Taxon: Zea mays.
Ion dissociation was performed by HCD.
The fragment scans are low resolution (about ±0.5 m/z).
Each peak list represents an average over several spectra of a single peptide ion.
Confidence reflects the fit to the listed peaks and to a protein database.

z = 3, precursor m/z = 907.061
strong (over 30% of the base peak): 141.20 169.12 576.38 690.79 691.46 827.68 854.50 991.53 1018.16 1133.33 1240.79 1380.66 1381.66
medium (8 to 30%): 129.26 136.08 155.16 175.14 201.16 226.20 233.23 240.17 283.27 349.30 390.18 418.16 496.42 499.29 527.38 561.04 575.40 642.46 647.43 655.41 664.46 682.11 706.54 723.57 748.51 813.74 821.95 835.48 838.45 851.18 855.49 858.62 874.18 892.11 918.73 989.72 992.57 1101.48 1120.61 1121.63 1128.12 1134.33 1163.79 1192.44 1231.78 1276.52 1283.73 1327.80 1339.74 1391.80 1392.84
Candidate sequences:
* APAPGAGYGYGDFDPYEHYDNLSSR [firm, 99%]
Molecular formula: C122H163N31O41
Calculated mass: 2718.1623 Da
Matched intensity: 71%
Order taken from the database: A1-P2, G7-Y8, Y10-D12, N21-L22
Peak assignments:
136.08: Y immonium
141.20: a2
169.12: b2
175.14: y1
240.17: b3
349.30: y3
496.42: y8(2+)
499.29: y12(3+)
561.04: y9(2+)
576.38: y5
642.46: y10(2+)
690.79: y11(2+)
691.46: y6
748.51: y12(2+)
821.95: y13(2+)
827.68: y22(3+)
851.18: y23(3+)
854.50: y7
855.49: y7+i
989.72: y16(2+)
991.53: y8
992.57: y8+i
1018.16: y17(2+)
1120.61: y9
1121.63: y9+i
1128.12: y19(2+)
1163.79: y20(2+)
1192.44: y21(2+)
1231.78: y22-H2O(2+)
1240.79: y22(2+)
1276.52: y23(2+)
1283.73: y10
1339.74: b14
1380.66: y11
1381.66: y11+i